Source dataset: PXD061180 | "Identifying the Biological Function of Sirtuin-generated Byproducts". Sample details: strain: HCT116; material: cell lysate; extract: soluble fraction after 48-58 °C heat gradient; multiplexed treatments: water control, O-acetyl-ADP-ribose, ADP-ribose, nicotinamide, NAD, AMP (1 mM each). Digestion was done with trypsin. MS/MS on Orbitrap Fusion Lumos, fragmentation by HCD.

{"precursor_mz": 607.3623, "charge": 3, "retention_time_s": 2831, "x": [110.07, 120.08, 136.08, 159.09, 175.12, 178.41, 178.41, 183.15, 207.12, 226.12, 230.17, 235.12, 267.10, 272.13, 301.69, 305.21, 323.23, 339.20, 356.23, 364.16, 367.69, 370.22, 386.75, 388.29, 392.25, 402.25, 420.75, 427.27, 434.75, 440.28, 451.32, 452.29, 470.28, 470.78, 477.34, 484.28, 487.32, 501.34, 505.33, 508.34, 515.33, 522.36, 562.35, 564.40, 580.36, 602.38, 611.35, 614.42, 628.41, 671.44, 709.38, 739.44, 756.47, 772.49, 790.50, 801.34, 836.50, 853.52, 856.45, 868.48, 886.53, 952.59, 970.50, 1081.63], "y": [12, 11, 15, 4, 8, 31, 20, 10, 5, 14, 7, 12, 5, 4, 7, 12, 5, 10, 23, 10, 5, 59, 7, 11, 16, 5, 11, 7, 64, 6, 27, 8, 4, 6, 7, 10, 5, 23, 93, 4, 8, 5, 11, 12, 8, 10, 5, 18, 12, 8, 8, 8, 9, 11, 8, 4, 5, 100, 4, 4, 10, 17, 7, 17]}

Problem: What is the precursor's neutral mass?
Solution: Neutral mass = 3 × (m/z − 1.00728) = 1819.065 Da.

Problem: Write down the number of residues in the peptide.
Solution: A total of 13 residues.

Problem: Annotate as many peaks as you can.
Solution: {"175.12": "y1", "402.25": "y3", "515.33": "y4", "628.41": "y5", "756.47": "y6", "853.52": "y7", "427.27": "y7++", "952.59": "y8", "1081.63": "y9", "392.25": "b1", "505.33": "b2", "602.38": "b3", "739.44": "b4", "370.22": "b4++", "868.48": "b5", "434.75": "b5++", "484.28": "b6++", "272.13": "y2-NH3", "836.50": "y7-NH3", "487.32": "b2-H2O", "477.34": "a2", "207.12": "internal-PH-CO", "226.12": "internal-PQ", "235.12": "internal-PH", "339.20": "internal-PQI", "364.16": "internal-PHE", "452.29": "internal-PQIL", "110.07": "imm. H", "305.21": "tag ion"}

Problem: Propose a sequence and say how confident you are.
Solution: [TMTpro]-SIPHEVPQILINR
ID confidence: 99%

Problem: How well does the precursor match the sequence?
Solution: The calculated m/z comes out at 607.3620, for an error of +0.6 ppm.

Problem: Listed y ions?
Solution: y1, y3, y4, y5, y6, y7, y8 and y9.

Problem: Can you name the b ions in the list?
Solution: b1, b2, b3, b4, b5 and b6.